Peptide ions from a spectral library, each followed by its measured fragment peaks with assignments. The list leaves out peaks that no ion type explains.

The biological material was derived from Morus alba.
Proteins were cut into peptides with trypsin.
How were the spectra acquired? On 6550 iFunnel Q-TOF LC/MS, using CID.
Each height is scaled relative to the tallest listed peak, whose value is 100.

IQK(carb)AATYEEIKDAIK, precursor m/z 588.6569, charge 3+
> (817.424 11) "y14-NH3++"
> (761.908 25) "y13++"
> (753.402 16) "y13-NH3++"
> (676.358 25) "y12++"
> (640.838 10) "y11++"
> (605.326 6) "y10++"
> (582.978 23) "p-NH3+++"
> (555.297 5) "y9++ M+1"
> (554.794 4) "y9++"
> (550.956 10) "y14+++"
> (396.226 4) "b3-NH3+"
> (331.235 7) "y3+"
> (242.149 27) "b2+"
> (225.122 8) "b2-NH3+"
> (147.111 18) "y1+"
> (136.076 9) "imm(Y)"
> (129.102 13) "y1-H2O+"
> (102.053 8) "imm(E)"
> (86.095 100) "imm(L/I)"
> (84.080 12) "imm(K-NH3)"
Match probability: 90%

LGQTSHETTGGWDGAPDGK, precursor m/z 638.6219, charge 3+
> (1069.477 39) "b11+"
> (1012.482 22) "b10+"
> (959.422 21) "y10+"
> (808.353 22) "y16++"
> (685.802 25) "b13++"
> (659.293 62) "y7+"
> (632.953 31) "p-NH3+++"
> (628.282 28) "b12++"
> (619.286 20) "b12-H2O++"
> (544.270 94) "y6+"
> (487.251 21) "b5+"
> (478.226 21) "b9++"
> (423.189 23) "y8++"
> (416.208 49) "y4+"
> (414.679 40) "y8-NH3++"
> (244.093 24) "internal-DGA"
> (171.110 38) "b2+"
> (159.091 56) "imm(W)"
> (86.094 100) "imm(L/I)"
Match probability: 90%